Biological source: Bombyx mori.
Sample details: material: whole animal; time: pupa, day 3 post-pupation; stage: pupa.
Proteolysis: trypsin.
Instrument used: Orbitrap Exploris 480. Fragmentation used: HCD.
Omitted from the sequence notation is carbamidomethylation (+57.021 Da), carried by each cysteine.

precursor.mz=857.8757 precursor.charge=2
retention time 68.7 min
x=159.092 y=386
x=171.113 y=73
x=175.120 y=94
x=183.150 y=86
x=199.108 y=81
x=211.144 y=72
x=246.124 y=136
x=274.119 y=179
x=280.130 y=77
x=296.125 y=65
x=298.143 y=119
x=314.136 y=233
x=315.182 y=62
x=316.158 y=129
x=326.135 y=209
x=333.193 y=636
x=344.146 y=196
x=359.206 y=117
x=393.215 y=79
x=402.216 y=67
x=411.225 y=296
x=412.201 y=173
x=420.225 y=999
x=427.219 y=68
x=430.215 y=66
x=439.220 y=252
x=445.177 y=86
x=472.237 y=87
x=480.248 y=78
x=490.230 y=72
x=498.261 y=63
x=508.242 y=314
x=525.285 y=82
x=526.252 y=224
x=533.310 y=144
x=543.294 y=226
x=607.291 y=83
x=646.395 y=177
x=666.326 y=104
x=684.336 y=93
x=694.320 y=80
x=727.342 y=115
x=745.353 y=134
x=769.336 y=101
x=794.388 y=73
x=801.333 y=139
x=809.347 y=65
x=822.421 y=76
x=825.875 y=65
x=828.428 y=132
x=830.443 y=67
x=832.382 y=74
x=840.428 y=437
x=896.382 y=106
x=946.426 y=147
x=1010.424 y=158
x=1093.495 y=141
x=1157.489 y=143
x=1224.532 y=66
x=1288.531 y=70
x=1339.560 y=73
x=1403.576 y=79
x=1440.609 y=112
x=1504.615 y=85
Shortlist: {"IPTDMFNSSDTM(+15.99)PSR": "90%"}
Modifications: oxidation on M12; Calculated monoisotopic mass: 1713.7338 Da; Error: +1.8 ppm; Cleavages seen: 11 of 14
Ions assigned:
x=159.092 y=386 <?>
x=171.113 y=73 <?>
x=175.120 y=94 <y1>
x=183.150 y=86 <a2>
x=199.108 y=81 <?>
x=211.144 y=72 <b2>
x=246.124 y=136 <?>
x=274.119 y=179 <?>
x=280.130 y=77 <?>
x=296.125 y=65 <?>
x=298.143 y=119 <?>
x=314.136 y=233 <?>
x=315.182 y=62 <?>
x=316.158 y=129 <?>
x=326.135 y=209 <?>
x=333.193 y=636 <?>
x=344.146 y=196 <?>
x=359.206 y=117 <y3>
x=393.215 y=79 <?>
x=402.216 y=67 <?>
x=411.225 y=296 <?>
x=412.201 y=173 <?>
x=420.225 y=999 <?>
x=427.219 y=68 <b4>
x=430.215 y=66 <?>
x=439.220 y=252 <?>
x=445.177 y=86 <?>
x=472.237 y=87 <?>
x=480.248 y=78 <?>
x=490.230 y=72 <?>
x=498.261 y=63 <?>
x=508.242 y=314 <?>
x=525.285 y=82 <?>
x=526.252 y=224 <?>
x=533.310 y=144 <?>
x=543.294 y=226 <y5-CH4SO>
x=607.291 y=83 <y5>
x=646.395 y=177 <?>
x=666.326 y=104 <?>
x=684.336 y=93 <?>
x=694.320 y=80 <?>
x=727.342 y=115 <?>
x=745.353 y=134 <y7-CH4SO>
x=769.336 y=101 <y14-CH4SO^2>
x=794.388 y=73 <?>
x=801.333 y=139 <y14^2>
x=809.347 y=65 <y7>
x=822.421 y=76 <?>
x=825.875 y=65 <precursor-CH4SO^2>
x=828.428 y=132 <?>
x=830.443 y=67 <?>
x=832.382 y=74 <y8-CH4SO>
x=840.428 y=437 <?>
x=896.382 y=106 <y8>
x=946.426 y=147 <y9-CH4SO>
x=1010.424 y=158 <y9>
x=1093.495 y=141 <y10-CH4SO>
x=1157.489 y=143 <y10>
x=1224.532 y=66 <y11-CH4SO>
x=1288.531 y=70 <y11>
x=1339.560 y=73 <y12-CH4SO>
x=1403.576 y=79 <y12>
x=1440.609 y=112 <y13-CH4SO>
x=1504.615 y=85 <y13>